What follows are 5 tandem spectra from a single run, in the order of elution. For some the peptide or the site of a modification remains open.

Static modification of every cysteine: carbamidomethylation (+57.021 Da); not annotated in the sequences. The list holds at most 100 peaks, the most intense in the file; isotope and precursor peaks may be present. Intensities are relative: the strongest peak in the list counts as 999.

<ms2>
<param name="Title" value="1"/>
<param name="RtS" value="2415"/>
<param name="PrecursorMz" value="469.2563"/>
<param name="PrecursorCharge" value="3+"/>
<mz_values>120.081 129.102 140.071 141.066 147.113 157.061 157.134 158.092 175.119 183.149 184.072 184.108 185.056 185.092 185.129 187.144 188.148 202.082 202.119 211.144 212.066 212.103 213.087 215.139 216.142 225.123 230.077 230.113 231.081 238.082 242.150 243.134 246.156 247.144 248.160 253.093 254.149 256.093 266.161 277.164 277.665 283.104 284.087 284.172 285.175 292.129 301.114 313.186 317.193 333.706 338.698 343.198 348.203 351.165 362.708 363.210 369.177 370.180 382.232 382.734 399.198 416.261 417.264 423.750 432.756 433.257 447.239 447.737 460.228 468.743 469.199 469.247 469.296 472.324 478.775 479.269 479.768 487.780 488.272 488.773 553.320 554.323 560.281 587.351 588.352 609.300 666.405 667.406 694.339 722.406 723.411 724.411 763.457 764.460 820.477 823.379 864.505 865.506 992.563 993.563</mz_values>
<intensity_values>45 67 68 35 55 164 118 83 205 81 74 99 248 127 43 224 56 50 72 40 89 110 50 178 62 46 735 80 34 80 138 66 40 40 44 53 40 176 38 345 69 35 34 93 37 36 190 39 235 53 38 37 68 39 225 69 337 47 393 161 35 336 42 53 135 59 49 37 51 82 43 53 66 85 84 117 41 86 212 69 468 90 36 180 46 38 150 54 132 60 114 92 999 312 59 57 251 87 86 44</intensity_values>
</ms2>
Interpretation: N[Deamidated]NALQTPLHVAAR
Probability correct: 0.55
Other possibilities: NN[Deamidated]ALQTPLHVAAR (prob. 0.40)
Too few site-determining ions to place the modification firmly.
Assigned peaks under the best match:
ion	m/z
y7	763.46
b2	230.08
y5	553.32
y7^2	382.23
y5^2	277.16
y4	416.26
y7 isotope	764.46
y8	864.51
y3	317.19
y9-NH3^2	488.27
y1	175.12
b3	301.11
y7^2 isotope	382.73
y6	666.41
int(LQ)	242.15
y8^2	432.76
int(AL-CO)	157.13
int(QT-H2O)	212.10
y5 isotope	554.32
b2-H2O	212.07
y8 isotope	865.51
y9-H2O^2	487.78
y9	992.56
y1-NH3	158.09
int(PL-CO)	183.15
int(QT)	230.11
int(QT-CO)	202.12
y9-NH3^2 isotope	488.77
y5^2 isotope	277.67
int(PLH)	348.20
y8^2 isotope	433.26
y6 isotope	667.41
y6^2	333.71
y8-H2O^2	423.75
a2	202.08
y9 isotope	993.56
int(AL)	185.13
y4 isotope	417.26
int(PL)	211.14
y2	246.16
int(ALQ)	313.19
int(LQT)	343.20
b3-H2O	283.10
b3-NH3	284.09
b2 isotope	231.08

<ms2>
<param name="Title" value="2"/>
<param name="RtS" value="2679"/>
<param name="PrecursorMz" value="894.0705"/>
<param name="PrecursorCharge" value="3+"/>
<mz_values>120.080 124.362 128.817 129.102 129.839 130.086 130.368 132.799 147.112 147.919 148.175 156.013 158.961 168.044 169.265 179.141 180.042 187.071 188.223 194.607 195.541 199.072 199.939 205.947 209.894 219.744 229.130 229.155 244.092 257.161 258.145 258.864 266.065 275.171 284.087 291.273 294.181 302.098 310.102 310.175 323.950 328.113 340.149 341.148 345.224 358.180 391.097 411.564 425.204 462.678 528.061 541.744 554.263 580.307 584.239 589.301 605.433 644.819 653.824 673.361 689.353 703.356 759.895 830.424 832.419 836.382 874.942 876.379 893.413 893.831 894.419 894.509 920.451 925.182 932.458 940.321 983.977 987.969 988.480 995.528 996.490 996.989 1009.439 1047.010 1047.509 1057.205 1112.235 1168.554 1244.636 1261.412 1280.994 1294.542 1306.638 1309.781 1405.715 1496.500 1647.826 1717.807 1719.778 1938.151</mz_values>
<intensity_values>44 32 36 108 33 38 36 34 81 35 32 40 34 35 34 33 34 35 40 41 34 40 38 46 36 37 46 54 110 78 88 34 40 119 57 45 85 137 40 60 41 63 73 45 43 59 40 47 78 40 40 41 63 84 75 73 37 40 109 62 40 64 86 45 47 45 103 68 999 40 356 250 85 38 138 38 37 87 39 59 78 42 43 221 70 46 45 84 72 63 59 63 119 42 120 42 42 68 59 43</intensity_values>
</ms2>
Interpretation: [Carbamyl]-DGEDQTQDTELVETRPAGDGTFQK
Probability correct: 0.99
Other possibilities: -
Elemental formula: C109H170N32O47; Calculated mass: 2679.1896 Da
Assigned peaks:
ion	m/z
y19^2	1047.01
y17^2	932.46
int(GED)	302.10
y13	1405.72
y12	1306.64
y2	275.17
int(AGD)	244.09
y12^2	653.82
y1-H2O	129.10
y16^2	874.94
y2-NH3	258.15
y18-NH3^2	987.97
y14^2	759.90
y9	920.45
y21^2	1168.55
y5	580.31
y1	147.11
y2-H2O	257.16
y18^2	996.49
y11^2	589.30
y19^2 isotope	1047.51
y13^2	703.36
int(GED-H2O)	284.09
int(PAGD)	341.15
immonium F	120.08
y15	1647.83
y18^2 isotope	996.99
y12-H2O^2	644.82
y1-NH3	130.09

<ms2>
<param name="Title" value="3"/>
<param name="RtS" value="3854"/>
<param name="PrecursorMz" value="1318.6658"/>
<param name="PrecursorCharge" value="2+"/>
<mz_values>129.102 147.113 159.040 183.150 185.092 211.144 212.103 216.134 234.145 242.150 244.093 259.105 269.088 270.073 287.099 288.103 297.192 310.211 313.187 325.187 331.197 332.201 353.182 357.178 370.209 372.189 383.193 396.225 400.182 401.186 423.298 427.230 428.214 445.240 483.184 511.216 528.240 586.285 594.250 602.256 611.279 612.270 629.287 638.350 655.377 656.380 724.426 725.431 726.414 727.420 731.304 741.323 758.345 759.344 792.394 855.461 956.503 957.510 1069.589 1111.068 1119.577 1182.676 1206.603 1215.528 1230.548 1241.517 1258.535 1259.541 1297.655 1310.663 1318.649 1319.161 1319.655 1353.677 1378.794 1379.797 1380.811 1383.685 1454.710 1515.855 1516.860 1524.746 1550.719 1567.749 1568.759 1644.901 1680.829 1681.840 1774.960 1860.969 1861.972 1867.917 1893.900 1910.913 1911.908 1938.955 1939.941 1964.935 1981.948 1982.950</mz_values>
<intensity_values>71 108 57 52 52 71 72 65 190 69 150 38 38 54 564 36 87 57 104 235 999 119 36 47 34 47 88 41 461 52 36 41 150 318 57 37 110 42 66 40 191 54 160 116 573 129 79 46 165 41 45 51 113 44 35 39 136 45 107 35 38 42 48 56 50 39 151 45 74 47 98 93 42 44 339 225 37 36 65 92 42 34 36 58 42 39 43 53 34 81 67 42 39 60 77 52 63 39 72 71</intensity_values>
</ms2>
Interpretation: [Carbamyl]-DQLQTFSEEHPVLLTEAPLNPSK
Probability correct: 0.99
Other possibilities: -
Elemental formula: C116H182N30O40; Calculated mass: 2635.3130 Da
Assigned peaks:
ion	m/z
y3	331.20
y6	655.38
b2	287.10
b3	400.18
y13	1378.79
y4	445.24
int(PLN)	325.19
y13 isotope	1379.80
b5-H2O	611.28
y2	234.15
y7	726.41
b5	629.29
b10	1258.54
y4-NH3	428.21
y9	956.50
y6 isotope	656.38
y3 isotope	332.20
y6-NH3	638.35
b6-H2O	758.35
b4	528.24
y1	147.11
y10	1069.59
y3-H2O	313.19
y14	1515.86
y17	1860.97
b16 isotope	1911.91
int(NP)	212.10
b17	1981.95
int(PL)	211.14
b17 isotope	1982.95
y1-H2O	129.10
int(QL)	242.15
y17 isotope	1861.97
y2-H2O	216.13
b16	1910.91
b13	1567.75
int(PVL)	310.21
int(SEEH)	483.18
b1	159.04
b2-NH3	270.07
b14 isotope	1681.84
b3 isotope	401.19
int(PL-CO)	183.15
int(PS)	185.09
a3	372.19
b10 isotope	1259.54
y9 isotope	957.51
b6-H2O isotope	759.34
b14	1680.83
y11	1182.68
b13 isotope	1568.76
y14 isotope	1516.86
y4-H2O	427.23
int(APLN)	396.23
y7 isotope	727.42
y8	855.46
b17-NH3	1964.94
b10-NH3	1241.52
y15	1644.90
b16-NH3	1893.90
a2	259.11
b2-H2O	269.09
y13 2nd isotope	1380.81
b4-NH3	511.22
b2 isotope	288.10
int(PVLL)	423.30
b13-NH3	1550.72
int(QLQ)	370.21

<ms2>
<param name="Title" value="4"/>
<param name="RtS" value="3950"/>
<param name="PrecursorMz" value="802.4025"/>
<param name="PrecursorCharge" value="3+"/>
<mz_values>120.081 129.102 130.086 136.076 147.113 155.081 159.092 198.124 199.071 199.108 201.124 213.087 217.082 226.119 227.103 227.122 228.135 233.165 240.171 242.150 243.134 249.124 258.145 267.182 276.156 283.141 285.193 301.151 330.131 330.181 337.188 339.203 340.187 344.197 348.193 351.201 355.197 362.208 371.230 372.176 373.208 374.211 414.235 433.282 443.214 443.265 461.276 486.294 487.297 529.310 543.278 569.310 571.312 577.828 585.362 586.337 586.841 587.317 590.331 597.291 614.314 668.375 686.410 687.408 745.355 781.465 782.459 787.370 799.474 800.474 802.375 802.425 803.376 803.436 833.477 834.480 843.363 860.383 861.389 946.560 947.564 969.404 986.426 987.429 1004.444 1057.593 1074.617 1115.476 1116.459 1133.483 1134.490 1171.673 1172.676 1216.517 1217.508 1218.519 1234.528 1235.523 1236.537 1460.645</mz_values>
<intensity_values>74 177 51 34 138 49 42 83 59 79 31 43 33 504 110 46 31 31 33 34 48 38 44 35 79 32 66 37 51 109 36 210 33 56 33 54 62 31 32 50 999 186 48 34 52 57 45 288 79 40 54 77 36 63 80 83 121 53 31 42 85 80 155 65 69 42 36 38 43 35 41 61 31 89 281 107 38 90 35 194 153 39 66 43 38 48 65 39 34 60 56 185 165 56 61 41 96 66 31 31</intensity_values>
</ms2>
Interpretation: [Carbamyl]-KIEEAMDGSETPQLFTVLPEK
Probability correct: 0.99
Other possibilities: -
Elemental formula: C105H169N25O37S; Calculated mass: 2404.1832 Da
Assigned peaks:
ion	m/z
y3	373.21
int(PQ)	226.12
y4	486.29
y7	833.48
int(PQL)	339.20
y8	946.56
y3 isotope	374.21
y10	1171.67
y1-H2O	129.10
y10 isotope	1172.68
y6	686.41
y8 isotope	947.56
y1	147.11
int(PE)	227.10
int(FTV-H2O)	330.18
y7 isotope	834.48
b11	1234.53
b7	860.38
b5	614.31
int(PQ-CO)	198.12
y10^2	586.34
y5	585.36
y4 isotope	487.30
y2	276.16
b3-NH3^2	199.11
immonium F	120.08
b6	745.36
b11 isotope	1235.52
b2	285.19
b9-H2O	986.43
y9	1074.62
y6 isotope	687.41
y10-NH3^2	577.83
y3-H2O	355.20
b11-NH3	1217.51
b10	1133.48
int(SE-H2O)	199.07
b10 isotope	1134.49
b11-H2O	1216.52
int(LFT-H2O)	344.20
b4	543.28
int(PQLFT)	587.32
int(IEEA)	443.21
int(EEA)	330.13
y1-NH3	130.09
int(IEE)	372.18
b3	414.24
y9-NH3	1057.59
int(IE)	243.13
int(PQ) isotope	227.12
int(LFTV)	461.28
y2-H2O	258.15
b9-H2O isotope	987.43
b5-NH3	597.29
b11-NH3 isotope	1218.52
b10-H2O	1115.48
b9	1004.44
int(FT)	249.12
b7-NH3	843.36
b2-H2O	267.18
b7 isotope	861.39
int(QL)	242.15
b10-NH3	1116.46
int(SE)	217.08
int(LPE)	340.19
int(FTV)	348.19
b11 2nd isotope	1236.54
int(TV)	201.12
int(LFT)	362.21

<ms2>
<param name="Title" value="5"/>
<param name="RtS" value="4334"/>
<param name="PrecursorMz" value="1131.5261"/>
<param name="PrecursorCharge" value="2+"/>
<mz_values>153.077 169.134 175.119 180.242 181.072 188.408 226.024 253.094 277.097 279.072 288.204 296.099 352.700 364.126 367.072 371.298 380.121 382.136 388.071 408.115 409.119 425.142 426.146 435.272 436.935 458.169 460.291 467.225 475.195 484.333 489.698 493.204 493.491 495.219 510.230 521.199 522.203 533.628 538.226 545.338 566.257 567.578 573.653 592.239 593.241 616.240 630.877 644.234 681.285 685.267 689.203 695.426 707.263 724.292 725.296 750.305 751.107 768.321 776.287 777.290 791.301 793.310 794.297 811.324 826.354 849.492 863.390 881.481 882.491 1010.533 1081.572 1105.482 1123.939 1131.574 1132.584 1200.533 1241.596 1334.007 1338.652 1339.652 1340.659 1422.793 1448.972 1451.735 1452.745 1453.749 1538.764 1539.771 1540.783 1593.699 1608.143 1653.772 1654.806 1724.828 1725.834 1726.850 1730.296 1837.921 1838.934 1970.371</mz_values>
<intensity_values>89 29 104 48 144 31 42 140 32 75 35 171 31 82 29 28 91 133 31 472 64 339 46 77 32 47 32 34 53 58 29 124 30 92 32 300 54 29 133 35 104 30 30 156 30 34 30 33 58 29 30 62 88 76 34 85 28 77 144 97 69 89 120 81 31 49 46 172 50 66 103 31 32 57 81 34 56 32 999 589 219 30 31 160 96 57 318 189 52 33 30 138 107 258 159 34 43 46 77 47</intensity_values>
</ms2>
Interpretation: [Carbamyl]-HDELADSLPCAEGEFIFLR
Probability correct: 0.99
Other possibilities: -
Elemental formula: C99H148N26O33S; Calculated mass: 2261.0423 Da
Assigned peaks:
ion	m/z
y11	1338.65
y11 isotope	1339.65
b3	425.14
y13	1538.76
y15	1724.83
y11 2nd isotope	1340.66
y13 isotope	1539.77
y7	881.48
b2	296.10
y12	1451.74
y15 isotope	1725.83
b1	181.07
b4	538.23
y1	175.12
y9	1081.57
y12 isotope	1452.75
a1	153.08
b7-H2O	793.31
b7	811.32
y16 isotope	1838.93
y3	435.27
b6	724.29
y8	1010.53
y5	695.43
y12 2nd isotope	1453.75
y10	1241.60
y13 2nd isotope	1540.78
y7 isotope	882.49
int(PCAE)	458.17
y16	1837.92
b3 isotope	426.15
y2	288.20
y15 2nd isotope	1726.85
b6 isotope	725.30
int(PCAEGE)	644.23
a4	510.23

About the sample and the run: Organism: Homo sapiens. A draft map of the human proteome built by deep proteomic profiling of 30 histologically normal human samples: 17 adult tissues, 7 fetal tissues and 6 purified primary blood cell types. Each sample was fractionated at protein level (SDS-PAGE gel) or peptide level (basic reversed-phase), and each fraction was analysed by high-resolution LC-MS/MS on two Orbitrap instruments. Recorded for this sample: clinical group: histologically normal; time: adult; material: CD4+ T cells; extract: basic reversed-phase peptide fractionation; method: basic reversed-phase fractionation, LTQ Orbitrap Elite; fraction: 08. Digestion of the proteins employed trypsin. Tandem mass spectra were obtained by HCD.